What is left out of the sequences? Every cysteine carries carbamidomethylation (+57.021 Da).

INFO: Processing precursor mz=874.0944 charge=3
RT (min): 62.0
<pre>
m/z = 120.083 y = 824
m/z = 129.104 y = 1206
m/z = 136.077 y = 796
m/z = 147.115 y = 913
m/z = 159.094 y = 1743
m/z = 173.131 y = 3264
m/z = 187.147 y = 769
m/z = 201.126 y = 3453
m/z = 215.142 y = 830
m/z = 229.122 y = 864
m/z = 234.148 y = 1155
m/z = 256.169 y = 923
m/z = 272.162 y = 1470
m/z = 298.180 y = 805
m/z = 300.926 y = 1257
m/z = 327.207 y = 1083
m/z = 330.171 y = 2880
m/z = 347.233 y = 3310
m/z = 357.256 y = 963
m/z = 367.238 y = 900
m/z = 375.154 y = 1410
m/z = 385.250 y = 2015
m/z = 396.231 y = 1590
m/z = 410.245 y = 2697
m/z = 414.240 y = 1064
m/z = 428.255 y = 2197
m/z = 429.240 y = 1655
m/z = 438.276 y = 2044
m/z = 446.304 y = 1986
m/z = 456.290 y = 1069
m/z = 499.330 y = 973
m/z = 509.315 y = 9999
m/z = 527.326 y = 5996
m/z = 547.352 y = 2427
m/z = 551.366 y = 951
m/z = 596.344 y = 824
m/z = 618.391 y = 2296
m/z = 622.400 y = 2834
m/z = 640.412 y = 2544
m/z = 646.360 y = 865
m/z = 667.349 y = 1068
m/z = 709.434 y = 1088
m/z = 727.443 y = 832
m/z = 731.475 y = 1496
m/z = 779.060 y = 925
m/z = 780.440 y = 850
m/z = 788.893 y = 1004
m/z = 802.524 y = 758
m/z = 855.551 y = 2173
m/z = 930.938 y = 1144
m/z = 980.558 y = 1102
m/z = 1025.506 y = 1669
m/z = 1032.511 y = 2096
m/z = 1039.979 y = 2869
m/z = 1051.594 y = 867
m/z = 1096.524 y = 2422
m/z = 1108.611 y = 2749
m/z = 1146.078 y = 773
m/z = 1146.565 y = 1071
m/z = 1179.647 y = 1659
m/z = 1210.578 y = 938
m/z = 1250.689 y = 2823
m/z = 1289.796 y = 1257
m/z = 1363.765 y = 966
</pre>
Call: SLEVISMAEEEGSRFPYAFWGSK
Match probability: 0.85
Calculated monoisotopic mass: 2619.2315 Da
Observed mass: 2619.261 Da
Assigned peaks: 120.08 [imm F], 129.10 [y1-H2O], 136.08 [imm Y], 147.12 [y1], 159.09 [imm W], 173.13 [a2], 201.13 [b2], 234.15 [y2], 330.17 [b3], 429.24 [b4], 930.94 [y16 2+], 1039.98 [y18 2+], 1096.52 [y19 2+], 1210.58 [y21 2+]

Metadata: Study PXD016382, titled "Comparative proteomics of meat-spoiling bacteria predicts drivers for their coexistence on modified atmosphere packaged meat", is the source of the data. Conditions of this sample: material: bacterial cells; medium: meat simulation medium; time: exponential growth phase. Cleavage enzyme: trypsin. Spectra from Q Exactive HF-X, fragmentation method HCD.